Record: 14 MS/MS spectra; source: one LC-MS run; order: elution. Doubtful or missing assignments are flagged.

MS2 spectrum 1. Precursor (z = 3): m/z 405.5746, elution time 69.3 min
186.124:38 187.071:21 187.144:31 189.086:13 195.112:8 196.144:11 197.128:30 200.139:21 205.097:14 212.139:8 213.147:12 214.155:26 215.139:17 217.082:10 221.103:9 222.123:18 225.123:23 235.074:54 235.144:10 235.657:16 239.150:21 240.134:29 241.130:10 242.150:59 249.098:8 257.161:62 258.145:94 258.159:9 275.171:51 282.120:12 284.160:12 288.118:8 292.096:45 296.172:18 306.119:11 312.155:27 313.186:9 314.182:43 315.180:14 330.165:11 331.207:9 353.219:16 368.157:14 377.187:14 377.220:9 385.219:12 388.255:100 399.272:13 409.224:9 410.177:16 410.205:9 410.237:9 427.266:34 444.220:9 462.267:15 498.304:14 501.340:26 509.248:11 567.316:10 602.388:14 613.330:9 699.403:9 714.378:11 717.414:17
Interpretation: GKQIADTIIQK
Match confidence: 99%
Other contenders: none in contention
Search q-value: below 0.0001
Fragment ions: 186.124 -> b2; 257.161 -> y2-H2O; 258.145 -> y2-NH3; 275.171 -> y2; 288.118 -> internal-ADT; 296.172 -> b3-H2O; 312.155 -> internal-DTI-H2O; 313.186 -> internal-QIA; 314.182 -> b3; 330.165 -> internal-DTI; 388.255 -> y3; 399.272 -> a4; 410.237 -> b4-NH3; 427.266 -> b4; 462.267 -> b9-NH3^2; 498.304 -> b5; 501.340 -> y4; 602.388 -> y5; 613.330 -> b6; 699.403 -> y6-H2O; 714.378 -> b7; 717.414 -> y6

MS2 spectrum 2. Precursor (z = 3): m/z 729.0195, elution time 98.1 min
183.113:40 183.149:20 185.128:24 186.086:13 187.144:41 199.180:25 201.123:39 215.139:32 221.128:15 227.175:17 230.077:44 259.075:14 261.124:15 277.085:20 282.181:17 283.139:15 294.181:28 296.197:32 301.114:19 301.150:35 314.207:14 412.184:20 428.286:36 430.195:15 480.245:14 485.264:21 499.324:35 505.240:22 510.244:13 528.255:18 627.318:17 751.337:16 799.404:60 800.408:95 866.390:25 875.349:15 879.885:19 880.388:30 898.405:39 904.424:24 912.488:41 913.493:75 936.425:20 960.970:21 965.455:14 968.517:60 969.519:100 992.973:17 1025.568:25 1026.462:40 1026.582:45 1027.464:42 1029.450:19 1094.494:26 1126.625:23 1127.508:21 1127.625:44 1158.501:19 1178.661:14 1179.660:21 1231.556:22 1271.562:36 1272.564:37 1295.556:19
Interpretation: VTLIDGKYHEVDSSEM(+15.99)AFK
Match confidence: 90%
Other contenders: none in contention
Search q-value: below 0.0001
Fragment ions: 183.113 -> y3^2; 201.123 -> b2; 294.181 -> y2; 296.197 -> b3-H2O; 314.207 -> b3; 866.390 -> y8-CH4SO; 879.885 -> y15^2; 880.388 -> y15^2+i; 904.424 -> y16-CH4SO^2; 936.425 -> y16^2; 960.970 -> y17-CH4SO^2; 965.455 -> y9-CH4SO; 992.973 -> y17^2; 1029.450 -> y9; 1094.494 -> y10-CH4SO; 1158.501 -> y10; 1231.556 -> y11-CH4SO; 1295.556 -> y11

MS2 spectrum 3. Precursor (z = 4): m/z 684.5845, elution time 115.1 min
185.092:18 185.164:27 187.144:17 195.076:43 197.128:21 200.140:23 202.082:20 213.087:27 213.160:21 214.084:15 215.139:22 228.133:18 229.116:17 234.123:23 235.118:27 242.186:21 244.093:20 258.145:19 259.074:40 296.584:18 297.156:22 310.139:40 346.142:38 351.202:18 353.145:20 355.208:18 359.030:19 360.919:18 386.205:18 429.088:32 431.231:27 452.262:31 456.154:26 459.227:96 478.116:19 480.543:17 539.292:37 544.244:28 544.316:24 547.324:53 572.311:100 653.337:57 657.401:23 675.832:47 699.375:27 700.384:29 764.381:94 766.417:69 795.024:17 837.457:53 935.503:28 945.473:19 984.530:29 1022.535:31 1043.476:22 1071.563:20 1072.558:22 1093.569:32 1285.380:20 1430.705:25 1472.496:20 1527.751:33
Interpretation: ASNLKPM(+15.99)TTM(+15.99)TPPDFSFALNSPHAK
Match confidence: 90%
Other contenders: none in contention
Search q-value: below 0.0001
Fragment ions: 200.140 -> y2-H2O; 310.139 -> internal-PPD; 346.142 -> internal-PM(+15.99)T; 355.208 -> y3; 386.205 -> b4; 452.262 -> y4; 539.292 -> y5; 544.244 -> internal-PPDFS; 653.337 -> y6; 764.381 -> y14^2; 766.417 -> y7; 837.457 -> y8; 984.530 -> y9; 1071.563 -> y10; 1072.558 -> y10+i; 1430.705 -> y13; 1527.751 -> y14

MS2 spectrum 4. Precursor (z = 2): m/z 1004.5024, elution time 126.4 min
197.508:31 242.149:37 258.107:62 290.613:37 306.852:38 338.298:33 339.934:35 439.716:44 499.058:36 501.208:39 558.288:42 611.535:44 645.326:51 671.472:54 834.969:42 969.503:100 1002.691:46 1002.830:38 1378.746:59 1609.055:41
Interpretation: GAEIGDSPAIQPNLSYTFK
Match confidence: 90%
Other contenders: none in contention
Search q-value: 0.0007
Fragment ions: 258.107 -> b3; 558.288 -> y4; 645.326 -> y5; 969.503 -> y8; 1378.746 -> y12

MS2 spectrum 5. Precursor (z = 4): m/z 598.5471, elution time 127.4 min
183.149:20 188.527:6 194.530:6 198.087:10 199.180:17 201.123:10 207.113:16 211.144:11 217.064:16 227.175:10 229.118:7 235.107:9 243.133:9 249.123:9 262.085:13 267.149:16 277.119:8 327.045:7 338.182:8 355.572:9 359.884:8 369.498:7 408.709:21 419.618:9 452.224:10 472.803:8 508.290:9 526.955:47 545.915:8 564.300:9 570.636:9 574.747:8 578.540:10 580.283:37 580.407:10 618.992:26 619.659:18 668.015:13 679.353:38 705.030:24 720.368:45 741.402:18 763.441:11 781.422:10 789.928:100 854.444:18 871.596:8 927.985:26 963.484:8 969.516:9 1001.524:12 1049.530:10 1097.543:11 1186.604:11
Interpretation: M(+15.99)NQFFEPPRVEALHVQNYR
Match confidence: 99%
Other contenders: none in contention
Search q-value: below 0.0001
Fragment ions: 198.087 -> b2-CH4SO; 201.123 -> internal-VE-CO; 229.118 -> internal-VE; 249.123 -> internal-FE-CO; 262.085 -> b2; 277.119 -> internal-FE; 338.182 -> y2; 408.709 -> y6^2; 452.224 -> y3; 526.955 -> y13^3; 580.283 -> y4; 618.992 -> y15^3; 668.015 -> y16^3; 679.353 -> y5; 741.402 -> y12^2; 781.422 -> y13-NH3^2; 789.928 -> y13^2; 854.444 -> y14^2; 927.985 -> y15^2; 1001.524 -> y16^2

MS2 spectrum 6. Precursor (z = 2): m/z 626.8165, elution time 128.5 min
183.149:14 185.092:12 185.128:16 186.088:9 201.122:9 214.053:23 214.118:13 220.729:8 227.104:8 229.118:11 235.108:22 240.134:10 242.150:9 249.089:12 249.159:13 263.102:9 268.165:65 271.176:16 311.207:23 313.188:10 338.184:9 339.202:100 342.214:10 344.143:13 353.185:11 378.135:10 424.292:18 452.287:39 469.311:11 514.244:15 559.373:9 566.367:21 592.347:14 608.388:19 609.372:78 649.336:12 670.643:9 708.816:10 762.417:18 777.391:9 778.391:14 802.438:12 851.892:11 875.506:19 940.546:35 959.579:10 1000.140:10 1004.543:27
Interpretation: TM(+15.99)ELLM(+15.99)DLVR
Match confidence: 90%
Other contenders: none in contention
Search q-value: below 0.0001
Fragment ions: 185.092 -> b2-CH4SO; 249.089 -> b2; 378.135 -> b3; 649.336 -> y5; 762.417 -> y6; 875.506 -> y7; 940.546 -> y8-CH4SO; 1004.543 -> y8

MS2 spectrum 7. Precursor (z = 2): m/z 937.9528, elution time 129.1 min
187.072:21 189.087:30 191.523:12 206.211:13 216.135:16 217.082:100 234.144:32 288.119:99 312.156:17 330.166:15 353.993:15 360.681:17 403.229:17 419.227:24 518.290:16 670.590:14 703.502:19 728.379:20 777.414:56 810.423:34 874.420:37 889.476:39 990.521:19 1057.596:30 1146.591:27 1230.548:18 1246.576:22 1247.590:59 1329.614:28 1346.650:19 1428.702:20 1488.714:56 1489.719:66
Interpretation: SEAVPMDQQPFELVER
Match confidence: 90%
Other contenders: none in contention
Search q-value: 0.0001
Fragment ions: 189.087 -> a2; 217.082 -> b2; 288.119 -> b3; 403.229 -> y3; 889.476 -> y7; 1230.548 -> b11; 1488.714 -> y12; 1489.719 -> y12+i

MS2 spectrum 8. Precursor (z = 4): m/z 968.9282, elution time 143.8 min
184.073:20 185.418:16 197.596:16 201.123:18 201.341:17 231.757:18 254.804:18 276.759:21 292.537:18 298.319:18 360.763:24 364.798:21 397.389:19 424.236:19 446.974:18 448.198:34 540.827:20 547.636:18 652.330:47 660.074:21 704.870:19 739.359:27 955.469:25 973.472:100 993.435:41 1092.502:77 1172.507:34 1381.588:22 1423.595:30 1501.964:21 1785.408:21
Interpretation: FYHISTDEVYGSLGSEGMFSESTPYDPHSPYSASK
Match confidence: 60%
Other contenders: none in contention
Fragment ions: 201.123 -> internal-IS; 448.198 -> b3; 652.330 -> y6; 739.359 -> y7; 955.469 -> y9-H2O; 973.472 -> y9; 993.435 -> b8; 1092.502 -> b9

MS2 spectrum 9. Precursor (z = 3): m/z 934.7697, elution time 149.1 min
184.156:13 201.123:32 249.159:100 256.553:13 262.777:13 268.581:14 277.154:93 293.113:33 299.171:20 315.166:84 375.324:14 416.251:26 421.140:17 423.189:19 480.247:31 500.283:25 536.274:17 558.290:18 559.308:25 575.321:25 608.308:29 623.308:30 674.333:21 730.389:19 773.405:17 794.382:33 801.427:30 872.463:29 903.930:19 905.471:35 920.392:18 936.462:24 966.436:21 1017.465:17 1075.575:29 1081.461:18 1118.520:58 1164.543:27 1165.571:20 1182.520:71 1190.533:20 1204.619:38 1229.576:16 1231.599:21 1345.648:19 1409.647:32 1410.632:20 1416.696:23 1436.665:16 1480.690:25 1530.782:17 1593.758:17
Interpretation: TVNMPSSATTAEIGDVYEAAWQSM(+15.99)VK
Match confidence: 90%
Other contenders: none in contention
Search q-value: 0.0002
Fragment ions: 201.123 -> b2; 315.166 -> b3; 416.251 -> y4-CH4SO; 480.247 -> y4; 608.308 -> y5; 730.389 -> y6-CH4SO; 794.382 -> y6; 801.427 -> y7-CH4SO; 872.463 -> y8-CH4SO; 936.462 -> y8; 1190.533 -> b12

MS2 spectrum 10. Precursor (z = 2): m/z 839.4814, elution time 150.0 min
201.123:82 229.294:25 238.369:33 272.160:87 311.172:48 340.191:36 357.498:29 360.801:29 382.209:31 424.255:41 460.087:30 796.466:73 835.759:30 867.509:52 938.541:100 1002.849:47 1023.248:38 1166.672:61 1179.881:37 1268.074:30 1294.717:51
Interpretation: SIALGANIAASAQHLLK
Match confidence: 90%
Other contenders: none in contention
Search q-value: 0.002
Fragment ions: 201.123 -> b2; 272.160 -> b3; 424.255 -> b5-H2O; 796.466 -> y7; 867.509 -> y8; 938.541 -> y9

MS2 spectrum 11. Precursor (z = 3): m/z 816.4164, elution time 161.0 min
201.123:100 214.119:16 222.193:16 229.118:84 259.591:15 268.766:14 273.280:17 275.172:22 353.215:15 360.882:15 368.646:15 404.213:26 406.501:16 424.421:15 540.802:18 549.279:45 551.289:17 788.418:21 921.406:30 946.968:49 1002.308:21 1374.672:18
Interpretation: DLVNLPGNHLSAEDLAEAAIEAGK
Match confidence: 90%
Other contenders: none in contention
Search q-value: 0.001
Fragment ions: 201.123 -> a2; 214.119 -> internal-VN; 229.118 -> b2; 275.172 -> y3; 404.213 -> y4; 788.418 -> y8; 946.968 -> y19^2; 1374.672 -> y14

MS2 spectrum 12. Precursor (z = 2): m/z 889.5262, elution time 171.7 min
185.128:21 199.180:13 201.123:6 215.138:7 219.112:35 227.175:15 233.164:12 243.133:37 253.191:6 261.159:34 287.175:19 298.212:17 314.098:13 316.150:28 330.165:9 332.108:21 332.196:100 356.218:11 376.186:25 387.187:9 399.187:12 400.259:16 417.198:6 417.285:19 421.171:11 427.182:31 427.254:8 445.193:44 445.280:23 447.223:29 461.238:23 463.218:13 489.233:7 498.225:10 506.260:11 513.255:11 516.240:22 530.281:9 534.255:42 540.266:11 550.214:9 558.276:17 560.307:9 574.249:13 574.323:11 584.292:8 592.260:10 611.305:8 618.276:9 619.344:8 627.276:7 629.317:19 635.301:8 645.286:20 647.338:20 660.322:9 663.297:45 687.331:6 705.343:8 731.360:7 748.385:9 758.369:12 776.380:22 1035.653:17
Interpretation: ALTSEQLPAPILAVLNK
Match confidence: 60%
Other contenders: none in contention
Fragment ions: 185.128 -> b2; 261.159 -> y2; 1035.653 -> y10

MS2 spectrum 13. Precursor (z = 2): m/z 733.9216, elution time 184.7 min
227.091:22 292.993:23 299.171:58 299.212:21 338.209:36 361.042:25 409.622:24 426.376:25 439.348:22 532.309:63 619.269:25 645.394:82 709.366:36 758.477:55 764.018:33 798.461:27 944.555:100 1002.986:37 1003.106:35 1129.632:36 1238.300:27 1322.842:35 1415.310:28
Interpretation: (-17.03)-QIIGQWLLGNTLK
Match confidence: 90%
Other contenders: none in contention
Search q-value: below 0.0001
Fragment ions: 299.171 -> internal-IGQ; 338.209 -> b3; 532.309 -> y5; 645.394 -> y6; 709.366 -> b6; 758.477 -> y7; 944.555 -> y8; 1129.632 -> y10

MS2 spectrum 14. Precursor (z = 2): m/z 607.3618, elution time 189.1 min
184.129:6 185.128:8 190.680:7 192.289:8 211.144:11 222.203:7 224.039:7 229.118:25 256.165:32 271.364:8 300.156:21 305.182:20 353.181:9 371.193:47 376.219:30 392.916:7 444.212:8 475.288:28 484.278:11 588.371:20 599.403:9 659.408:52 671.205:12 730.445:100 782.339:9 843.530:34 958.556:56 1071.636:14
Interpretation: IAAVVSAIVNEK
Match confidence: 60%
Other contenders: none in contention
Fragment ions: 185.128 -> b2; 256.165 -> b3; 958.556 -> y9

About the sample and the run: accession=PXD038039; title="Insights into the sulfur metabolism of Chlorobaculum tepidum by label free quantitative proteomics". Sample: Chlorobaculum tepidum TLS. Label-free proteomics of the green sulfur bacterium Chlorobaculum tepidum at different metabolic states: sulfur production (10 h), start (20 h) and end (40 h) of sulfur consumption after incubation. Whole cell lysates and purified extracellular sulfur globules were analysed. Lysis in S-TRAP buffer, TCEP/IAA, S-TRAP digestion, C18 desalting; nanoLC (C18, 45 min gradient for globules, 180 min for cells) on Orbitrap Fusion Lumos, DDA, HCD. Experimental condition: material: whole cell lysate; time: 40 hours post incubation. The protein sample was treated with trypsin for digestion. The experiment used HCD for fragmentation.